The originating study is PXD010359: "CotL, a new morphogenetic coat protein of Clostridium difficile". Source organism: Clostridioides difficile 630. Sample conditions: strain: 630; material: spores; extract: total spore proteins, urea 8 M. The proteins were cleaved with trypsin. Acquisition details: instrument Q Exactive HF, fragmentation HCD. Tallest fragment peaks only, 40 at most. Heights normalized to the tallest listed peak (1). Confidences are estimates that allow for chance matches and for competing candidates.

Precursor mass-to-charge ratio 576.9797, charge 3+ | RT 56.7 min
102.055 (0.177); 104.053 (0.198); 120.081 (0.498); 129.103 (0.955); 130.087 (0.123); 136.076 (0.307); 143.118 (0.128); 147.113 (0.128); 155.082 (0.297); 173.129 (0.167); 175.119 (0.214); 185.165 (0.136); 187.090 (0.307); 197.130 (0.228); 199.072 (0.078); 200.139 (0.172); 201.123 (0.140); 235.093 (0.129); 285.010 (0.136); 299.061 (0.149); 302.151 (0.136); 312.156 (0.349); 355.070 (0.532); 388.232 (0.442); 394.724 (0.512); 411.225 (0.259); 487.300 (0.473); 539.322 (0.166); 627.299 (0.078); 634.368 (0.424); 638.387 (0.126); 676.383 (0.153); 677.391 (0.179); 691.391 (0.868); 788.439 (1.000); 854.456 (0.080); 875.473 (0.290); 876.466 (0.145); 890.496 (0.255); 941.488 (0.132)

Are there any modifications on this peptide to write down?
No reportable modification.

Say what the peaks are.
175.119 is y1, 388.232 is y3, 487.300 is y4, 634.368 is y5, 691.391 is y6, 788.439 is y7, 394.724 is y7^2, 875.473 is y8, 539.322 is b5, 638.387 is b6, 854.456 is b8, 941.488 is b9, 155.082 is internal-PG, 197.130 is internal-VP, 302.151 is internal-PGF, 312.156 is internal-PVD, 411.225 is internal-VPVD, 627.299 is internal-PVDVSE, 102.055 is imm E, 120.081 is imm F

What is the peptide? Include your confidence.
* KVPVDVSESPGFVVNR	99%